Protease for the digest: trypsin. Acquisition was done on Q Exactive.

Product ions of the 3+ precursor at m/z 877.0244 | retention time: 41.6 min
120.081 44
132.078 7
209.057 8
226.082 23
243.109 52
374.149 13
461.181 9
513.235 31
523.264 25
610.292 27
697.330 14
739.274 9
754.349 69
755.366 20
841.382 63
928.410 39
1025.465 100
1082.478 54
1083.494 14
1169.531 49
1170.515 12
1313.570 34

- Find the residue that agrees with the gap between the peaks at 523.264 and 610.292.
  Difference 87.028, in line with serine (S) (residue mass 87.032).

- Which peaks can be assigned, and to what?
  y5 523.264
y6 610.292
y7 697.330
y8 754.349
y9 841.382
y10 928.410
y11 1025.465
y11^2 513.235
y12 1082.478
y13 1169.531
y15 1313.570
b2 243.109
b3 374.149
b4 461.181
b6 739.274
b2-NH3 226.082
immonium F 120.081

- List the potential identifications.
  NQMSDYSGGGGDFGSSGPSSGSSGGFSR
Probability: 0.99

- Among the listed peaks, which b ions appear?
  b2, b3, b4 and b6.

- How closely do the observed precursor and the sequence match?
  The theoretical value, m/z 877.0212, yields a relative error of +3.6 ppm.

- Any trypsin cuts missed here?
  No.